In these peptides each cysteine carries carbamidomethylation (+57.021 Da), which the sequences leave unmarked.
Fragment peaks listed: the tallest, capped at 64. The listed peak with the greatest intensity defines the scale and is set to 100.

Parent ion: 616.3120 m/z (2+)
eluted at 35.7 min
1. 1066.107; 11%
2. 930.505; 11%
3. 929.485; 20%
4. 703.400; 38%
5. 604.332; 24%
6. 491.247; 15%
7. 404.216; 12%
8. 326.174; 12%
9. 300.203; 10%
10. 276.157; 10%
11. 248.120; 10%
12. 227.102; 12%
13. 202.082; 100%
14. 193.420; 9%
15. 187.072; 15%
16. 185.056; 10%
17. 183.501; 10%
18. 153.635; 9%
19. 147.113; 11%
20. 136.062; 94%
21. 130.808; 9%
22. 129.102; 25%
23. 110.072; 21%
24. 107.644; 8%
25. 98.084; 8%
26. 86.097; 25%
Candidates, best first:
1. SNTPEVLSGAEK, probability 0.99
PTMs: none; Theoretical neutral mass: 1230.6092 Da; Precursor mass error: +0.2 ppm; Intensity explained: 58%; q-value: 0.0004; Order taken from the database: S1-N2, P4-E5, G9-A10
Peak assignments:
  147.113 y1
  276.157 y2
  404.216 y4
  491.247 y5
  604.332 y6
  703.400 y7
  929.485 y9
  202.082 b2
  129.102 y1-H2O
  185.056 b2-NH3
  227.102 int. PE
  326.174 int. PEV
  86.097 immonium L/I

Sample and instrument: Proteolysis was carried out with trypsin.